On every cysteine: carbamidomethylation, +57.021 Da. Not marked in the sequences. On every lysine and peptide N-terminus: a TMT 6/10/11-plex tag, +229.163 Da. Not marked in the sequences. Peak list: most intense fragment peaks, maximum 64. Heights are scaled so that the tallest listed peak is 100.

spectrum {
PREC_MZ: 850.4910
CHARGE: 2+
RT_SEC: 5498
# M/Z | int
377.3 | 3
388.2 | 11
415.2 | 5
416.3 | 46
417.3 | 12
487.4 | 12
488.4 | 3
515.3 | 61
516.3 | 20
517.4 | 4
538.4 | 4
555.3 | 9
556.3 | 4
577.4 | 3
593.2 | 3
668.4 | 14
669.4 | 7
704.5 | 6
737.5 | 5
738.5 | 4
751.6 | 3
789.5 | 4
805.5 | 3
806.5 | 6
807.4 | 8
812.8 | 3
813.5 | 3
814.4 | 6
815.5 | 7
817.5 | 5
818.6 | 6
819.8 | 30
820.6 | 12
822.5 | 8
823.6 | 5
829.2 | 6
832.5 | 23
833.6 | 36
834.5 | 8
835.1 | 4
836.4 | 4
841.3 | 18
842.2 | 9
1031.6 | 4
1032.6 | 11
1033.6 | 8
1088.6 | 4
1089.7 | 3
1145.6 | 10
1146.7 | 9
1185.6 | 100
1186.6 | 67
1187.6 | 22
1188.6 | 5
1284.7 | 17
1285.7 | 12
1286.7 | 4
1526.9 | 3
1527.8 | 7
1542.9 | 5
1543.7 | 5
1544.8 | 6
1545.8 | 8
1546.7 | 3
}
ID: WVPGSFEIPLVAR (0.99)
Protein match: 6,7-dimethyl-8-ribityllumazine synthase (ribH, Q31KZ5) | Residues: 57-69 | Organism: Synechococcus elongatus | Specificity: one end was not made by the enzyme
Fragment ions:
m/z 555.3: y5
m/z 668.4: y6
m/z 1031.6: y9
m/z 1088.6: y10
m/z 1185.6: y11
m/z 593.2: y11++
m/z 1284.7: y12
m/z 416.3: b1
m/z 515.3: b2
m/z 669.4: b4
m/z 1032.6: b7
m/z 1145.6: b8
m/z 388.2: a1
m/z 487.4: a2
m/z 841.3: precursor-H2O++
m/z 417.3: b1 isotope
m/z 516.3: b2 isotope
m/z 556.3: y5 isotope
m/z 1033.6: b7 isotope
m/z 1146.7: b8 isotope
m/z 1186.6: y11 isotope
m/z 1285.7: y12 isotope

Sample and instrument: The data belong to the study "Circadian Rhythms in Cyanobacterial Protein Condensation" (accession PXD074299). The sample under study is from Synechococcus elongatus PCC 7942 = FACHB-805. The sample: strain: PCC 7942; time: dusk; extract: insoluble pellet fraction. For digestion, trypsin was used. Acquisition: CID on Orbitrap Fusion Lumos. Fragment m/z values are accurate only to about 0.5.